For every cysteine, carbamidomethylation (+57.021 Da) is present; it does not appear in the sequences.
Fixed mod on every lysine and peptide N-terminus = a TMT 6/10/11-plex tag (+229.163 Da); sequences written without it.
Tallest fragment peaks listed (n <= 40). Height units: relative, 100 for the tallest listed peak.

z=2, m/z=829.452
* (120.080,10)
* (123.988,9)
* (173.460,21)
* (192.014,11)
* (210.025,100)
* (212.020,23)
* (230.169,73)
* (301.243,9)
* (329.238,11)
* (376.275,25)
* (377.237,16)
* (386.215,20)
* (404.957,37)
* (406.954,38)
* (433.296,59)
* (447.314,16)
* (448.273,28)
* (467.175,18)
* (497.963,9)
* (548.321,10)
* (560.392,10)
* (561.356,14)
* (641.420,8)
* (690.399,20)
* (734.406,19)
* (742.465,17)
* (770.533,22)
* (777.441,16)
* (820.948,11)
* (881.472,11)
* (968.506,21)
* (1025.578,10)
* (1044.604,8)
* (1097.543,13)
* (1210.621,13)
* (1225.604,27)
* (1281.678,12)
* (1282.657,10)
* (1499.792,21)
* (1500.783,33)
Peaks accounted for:
| m/z | ion |
|---|---|
| 376.275 | y1 |
| 433.296 | y2 |
| 548.321 | y3 |
| 734.406 | y4 |
| 881.472 | y5 |
| 968.506 | y6 |
| 1097.543 | y7 |
| 1210.621 | y8 |
| 1281.678 | y9 |
| 377.237 | b1 |
| 448.273 | b2 |
| 561.356 | b3 |
| 690.399 | b4 |
| 777.441 | b5 |
| 1225.604 | b8 |
| 820.948 | prec-NH3²⁺ |
| 120.080 | immonium F |
| 230.169 | intact tag |
Best candidate: FALESFWDGK, confident
Mods: only the fixed ones | Molecular formula: C74[13C]8H118N14[15N]2O20 | Share of listed intensity explained: 46% | Bonds covered: 9 of 9 | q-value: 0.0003 | Precursor neutral mass: 1656.889 Da

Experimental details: Species: Arabidopsis thaliana. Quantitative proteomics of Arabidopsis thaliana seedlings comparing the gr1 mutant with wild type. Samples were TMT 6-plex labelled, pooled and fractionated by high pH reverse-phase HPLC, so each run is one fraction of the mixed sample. Experimental condition: material: seedling. The protein sample was treated with trypsin for digestion. Instrument used: Q Exactive. Fragmentation used: HCD.